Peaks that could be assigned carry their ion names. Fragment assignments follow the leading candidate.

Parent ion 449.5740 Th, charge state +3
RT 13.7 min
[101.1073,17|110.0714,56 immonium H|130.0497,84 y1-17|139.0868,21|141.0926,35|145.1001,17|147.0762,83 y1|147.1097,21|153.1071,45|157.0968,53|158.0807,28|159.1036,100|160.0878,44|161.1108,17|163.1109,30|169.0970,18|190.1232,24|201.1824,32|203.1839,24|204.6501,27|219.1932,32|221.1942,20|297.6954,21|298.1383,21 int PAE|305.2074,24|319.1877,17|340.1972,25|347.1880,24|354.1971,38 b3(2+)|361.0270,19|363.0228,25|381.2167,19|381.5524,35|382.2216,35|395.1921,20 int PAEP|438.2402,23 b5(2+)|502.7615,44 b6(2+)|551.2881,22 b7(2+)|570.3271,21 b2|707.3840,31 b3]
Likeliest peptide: (+304.21)-HQHPAEPVQ [almost certain, 99%]
Mods: an iTRAQ 8-plex tag on the N-terminus
Formula: C52[13C]7H91N18[15N]O17
Calculated monoisotopic mass: 1345.7046 Da
Error: -3.2 ppm
Explained intensity: 34%
Cleavages seen: 6 of 8
Protein match: Polypeptide N-acetylgalactosaminyltransferase (C7M84_001616, A0A423TT65)
Taxon: Penaeus vannamei
Observed mass: 1345.700 Da

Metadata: Sample origin: Penaeus vannamei. The sample: material: hepatopancreas; treatment: white spot syndrome virus infection; time: 12 h post infection. Protease for the digest: trypsin. Acquisition instrument: Q Exactive HF.